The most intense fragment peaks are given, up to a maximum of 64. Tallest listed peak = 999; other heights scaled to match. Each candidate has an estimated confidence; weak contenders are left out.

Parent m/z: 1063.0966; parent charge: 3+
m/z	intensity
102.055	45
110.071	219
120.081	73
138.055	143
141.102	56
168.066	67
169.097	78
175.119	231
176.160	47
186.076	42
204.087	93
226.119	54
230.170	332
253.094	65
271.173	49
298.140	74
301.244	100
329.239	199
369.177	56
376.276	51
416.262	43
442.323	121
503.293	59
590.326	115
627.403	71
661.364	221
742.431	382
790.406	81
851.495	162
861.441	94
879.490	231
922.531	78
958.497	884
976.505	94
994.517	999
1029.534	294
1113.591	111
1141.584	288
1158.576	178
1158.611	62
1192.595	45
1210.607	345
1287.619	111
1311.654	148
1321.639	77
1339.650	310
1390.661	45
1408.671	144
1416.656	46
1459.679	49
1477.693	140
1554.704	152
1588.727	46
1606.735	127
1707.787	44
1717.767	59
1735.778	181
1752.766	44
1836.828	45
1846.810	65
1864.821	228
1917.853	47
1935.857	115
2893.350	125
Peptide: [TMT6plex]-VIGQDHDFS[Phospho]ES[Phospho]S[Phospho]EEEAPAEASSGALR
Match confidence: secure
Modifications: a TMT 6/10/11-plex tag on the N-terminus, phosphorylation on S9, phosphorylation on S11 and phosphorylation on S12 | Molecular formula: C120[13C]4H195N33[15N]O58P3 | Calculated monoisotopic mass: 3186.2672 Da | Precursor error: +0.2 ppm | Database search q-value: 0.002 | Source protein: Nuclear autoantigen Sp-100 (SP100, P23497) | Protein's organism: Homo sapiens | Precursor neutral mass: 3186.268 Da
Fragment ions:
- y1, 175.12
- y4, 416.26
- y5, 503.29
- y6, 590.33
- y7, 661.36
- y8, 790.41
- y9, 861.44
- y10, 958.50
- y11, 1029.53
- y12, 1158.58
- y13, 1287.62
- y14, 1416.66
- b1, 329.24
- b2, 442.32
- b4, 627.40
- b5, 742.43
- b6, 879.49
- b7, 994.52
- b8, 1141.58
- b7-H2O, 976.51
- b9-H3PO4, 1210.61
- b10-H3PO4, 1339.65
- a1, 301.24
- a6, 851.50
- a8, 1113.59
- internal AP-CO, 141.10
- internal AP, 169.10
- internal DH, 253.09
- internal EAP, 298.14
- internal EAPA, 369.18
- immonium E, 102.06
- immonium H, 110.07
- immonium F, 120.08
- intact tag, 230.17

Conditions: The sample was obtained from Homo sapiens. The sample: strain: SPC2 induced pluripotent stem cell line; material: iPSC-derived alveolar epithelial type 2 cells; time: day 113 of differentiation; medium: CK+DCI medium, 3D Matrigel alveolospheres. Proteins were cut into peptides with trypsin. The measurements were made on Q Exactive HF-X. Processing: isotope clusters collapsed and converted to charge 1; other peaks left as measured.